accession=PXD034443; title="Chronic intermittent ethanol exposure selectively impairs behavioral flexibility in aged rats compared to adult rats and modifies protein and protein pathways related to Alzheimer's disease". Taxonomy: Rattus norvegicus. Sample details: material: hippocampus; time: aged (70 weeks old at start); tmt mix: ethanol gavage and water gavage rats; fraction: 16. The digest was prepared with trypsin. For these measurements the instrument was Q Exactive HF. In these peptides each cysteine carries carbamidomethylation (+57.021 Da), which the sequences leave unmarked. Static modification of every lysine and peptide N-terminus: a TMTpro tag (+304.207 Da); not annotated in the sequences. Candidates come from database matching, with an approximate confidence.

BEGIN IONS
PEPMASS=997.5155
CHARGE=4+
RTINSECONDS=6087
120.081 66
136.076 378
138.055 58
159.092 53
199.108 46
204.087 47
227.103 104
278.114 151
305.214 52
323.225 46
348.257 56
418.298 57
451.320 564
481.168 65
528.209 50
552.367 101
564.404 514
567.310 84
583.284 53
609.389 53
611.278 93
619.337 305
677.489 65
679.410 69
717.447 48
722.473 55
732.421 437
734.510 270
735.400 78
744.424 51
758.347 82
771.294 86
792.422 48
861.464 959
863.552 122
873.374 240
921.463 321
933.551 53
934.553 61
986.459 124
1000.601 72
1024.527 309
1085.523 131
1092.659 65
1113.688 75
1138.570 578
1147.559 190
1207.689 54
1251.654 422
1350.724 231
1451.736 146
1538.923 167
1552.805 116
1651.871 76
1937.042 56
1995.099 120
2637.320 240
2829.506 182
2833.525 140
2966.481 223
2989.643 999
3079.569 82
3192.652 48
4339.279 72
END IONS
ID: NAEIEYNIVPGDGGNLFDIVTDEDTQEGIIK [confident]
Mass error: +0.9 ppm; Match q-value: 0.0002; Measured neutral mass: 3986.033 Da; Residues whose order the peaks leave open: N1-E3, P10-I19, T21-E23, T25-Q26
Interpreted peaks:
120.08,imm F
136.08,imm Y
278.11,int. YN
305.21,whole tag
451.32,y1
564.40,y2
619.34,b3
677.49,y3
732.42,b4
734.51,y4
861.46,b5
863.55,y5
1024.53,b6
1092.66,y7
1138.57,b7
1207.69,y8
1251.65,b8
1350.72,b9
1552.81,y11
1651.87,y12
2637.32,y22